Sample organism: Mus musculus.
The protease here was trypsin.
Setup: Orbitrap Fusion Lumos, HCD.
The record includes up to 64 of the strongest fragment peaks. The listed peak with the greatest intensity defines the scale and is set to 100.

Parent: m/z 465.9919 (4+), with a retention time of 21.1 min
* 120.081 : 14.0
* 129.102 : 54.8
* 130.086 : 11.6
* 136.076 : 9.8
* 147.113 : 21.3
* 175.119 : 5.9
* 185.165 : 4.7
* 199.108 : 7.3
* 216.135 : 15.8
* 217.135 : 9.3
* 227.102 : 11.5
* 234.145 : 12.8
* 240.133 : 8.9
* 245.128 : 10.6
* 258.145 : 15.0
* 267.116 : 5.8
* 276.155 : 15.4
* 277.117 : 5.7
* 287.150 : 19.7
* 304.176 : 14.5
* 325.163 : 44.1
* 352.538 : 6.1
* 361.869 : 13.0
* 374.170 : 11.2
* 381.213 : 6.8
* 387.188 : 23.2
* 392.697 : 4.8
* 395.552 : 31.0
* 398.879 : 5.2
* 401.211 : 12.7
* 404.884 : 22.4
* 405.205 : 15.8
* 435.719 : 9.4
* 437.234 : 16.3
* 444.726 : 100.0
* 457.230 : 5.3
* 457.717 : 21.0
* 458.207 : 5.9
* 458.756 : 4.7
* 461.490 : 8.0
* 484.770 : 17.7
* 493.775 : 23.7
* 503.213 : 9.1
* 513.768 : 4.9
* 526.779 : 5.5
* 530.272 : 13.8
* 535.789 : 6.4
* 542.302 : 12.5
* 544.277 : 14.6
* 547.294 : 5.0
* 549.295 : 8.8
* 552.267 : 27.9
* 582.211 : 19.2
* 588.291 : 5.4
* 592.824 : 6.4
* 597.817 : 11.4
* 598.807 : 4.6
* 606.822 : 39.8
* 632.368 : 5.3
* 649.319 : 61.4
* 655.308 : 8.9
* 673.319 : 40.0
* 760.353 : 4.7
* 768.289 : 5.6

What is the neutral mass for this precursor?
Neutral mass = 4 × (m/z − 1.00728) = 1859.938 Da.

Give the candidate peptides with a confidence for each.
FRPEKEKAPEPFEEK (confidence 99%)

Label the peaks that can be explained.
  120.081 immonium F
  129.102 y1-H2O+
  130.086 y1-NH3+
  147.113 y1+
  199.108 int(PE-CO)
  217.135 int(PF-CO)
  227.102 int(PE)
  245.128 int(PF)
  258.145 y2-H2O+
  276.155 y2+
  277.117 int(FE)
  287.150 b2-NH3+
  304.176 b2+
  325.163 y5++
  361.869 b9+++
  374.170 int(EPF)
  387.188 y3-H2O+
  404.884 b10+++
  437.234 b11+++
  461.490 p-H2O++++
  484.770 b8-H2O++
  493.775 b8++
  503.213 int(EPFE)
  530.272 b4+
  542.302 b9++
  552.267 y4+
  597.817 b10-H2O++
  606.822 b10++
  649.319 y5+
  760.353 y6-H2O+

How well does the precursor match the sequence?
-1.8 ppm, based on a calculated m/z of 465.9927.

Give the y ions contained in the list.
y1, y2, y4 and y5.

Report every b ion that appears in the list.
b2, b4, b8, b9, b10 and b11.

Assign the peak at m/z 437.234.
m/z 437.234 represents b11+++, namely the first 11 residues (FRPEKEKAPEP), charge 3+.